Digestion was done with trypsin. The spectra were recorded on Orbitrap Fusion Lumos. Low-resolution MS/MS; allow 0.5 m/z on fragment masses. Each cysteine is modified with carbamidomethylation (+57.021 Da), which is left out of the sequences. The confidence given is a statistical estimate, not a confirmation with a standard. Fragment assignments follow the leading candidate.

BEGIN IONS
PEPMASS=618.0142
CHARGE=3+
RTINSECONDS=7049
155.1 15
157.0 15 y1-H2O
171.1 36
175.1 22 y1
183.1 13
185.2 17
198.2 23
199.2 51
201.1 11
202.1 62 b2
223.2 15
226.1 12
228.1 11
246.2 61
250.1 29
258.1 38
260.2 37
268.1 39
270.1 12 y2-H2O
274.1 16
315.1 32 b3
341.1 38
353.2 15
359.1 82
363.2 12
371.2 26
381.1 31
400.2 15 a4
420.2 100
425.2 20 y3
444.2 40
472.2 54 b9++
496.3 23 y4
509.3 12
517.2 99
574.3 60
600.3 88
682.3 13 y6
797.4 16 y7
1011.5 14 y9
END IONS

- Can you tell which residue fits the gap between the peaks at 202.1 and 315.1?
  Gap: 113.0 | Match: leucine or isoleucine (L/I) | Residue mass: 113.1

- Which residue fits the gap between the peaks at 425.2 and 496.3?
  They sit 71.1 apart, and that matches alanine (A) (residue mass 71.0).

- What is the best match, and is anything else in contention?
  * SNIIGIKDTIDSVAHLR: high, 99%

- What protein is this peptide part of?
  Putative 2-dehydro-3-deoxy-D-gluconate aldolase YagE (yagE, P75682), residues 161 to 177.

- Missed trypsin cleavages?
  Cleavage did not occur after K7; the total is 1.